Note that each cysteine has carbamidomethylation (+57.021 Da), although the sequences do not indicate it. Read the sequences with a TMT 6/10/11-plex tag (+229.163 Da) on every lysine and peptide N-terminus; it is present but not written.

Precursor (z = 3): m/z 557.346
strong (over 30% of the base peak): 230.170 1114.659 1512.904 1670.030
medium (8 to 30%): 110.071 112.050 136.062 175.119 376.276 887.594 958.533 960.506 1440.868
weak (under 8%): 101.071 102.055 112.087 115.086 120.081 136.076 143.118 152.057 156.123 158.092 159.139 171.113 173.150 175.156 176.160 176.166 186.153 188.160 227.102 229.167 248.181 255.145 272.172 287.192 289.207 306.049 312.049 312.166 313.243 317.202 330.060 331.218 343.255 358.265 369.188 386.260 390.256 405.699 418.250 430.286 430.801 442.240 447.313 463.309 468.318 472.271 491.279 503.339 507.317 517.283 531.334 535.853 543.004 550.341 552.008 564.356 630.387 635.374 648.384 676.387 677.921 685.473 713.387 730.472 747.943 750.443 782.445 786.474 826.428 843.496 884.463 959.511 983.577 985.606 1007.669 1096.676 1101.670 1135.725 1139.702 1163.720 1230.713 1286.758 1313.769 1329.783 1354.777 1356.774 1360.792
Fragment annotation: 101.071 [Imm-Q], 120.081 [Imm-F], 230.170 [intact tag], 289.207 [a1], 317.202 [b1], 358.265 [y1-18], 376.276 [y1], 390.256 [a2], 418.250 [b2], 503.339 [a3], 507.317 [y2], 531.334 [b3], 635.374 [y3], 782.445 [y4], 1135.725 [a6], 1139.702 [y5], 1163.720 [b6], 1670.030 [precursor]
Peptide: STIKFQMK
ID confidence: good
Bond coverage: 7 of 7; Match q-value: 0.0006; Neutral mass: 1669.016 Da; Order not fixed by the main ion series: none

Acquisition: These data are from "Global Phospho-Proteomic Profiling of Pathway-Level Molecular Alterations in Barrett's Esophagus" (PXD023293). Sample from Homo sapiens. Experimental condition: material: esophageal biopsy; multiplexed: Barrett's esophagus, paired adjacent normal and non-Barrett's control biopsies. The peptides result from digestion with trypsin. The mass spectrometer used for acquisition was Q Exactive HF-X. Multiply charged fragments may be listed at their singly charged m/z, since the data were charge-deconvoluted.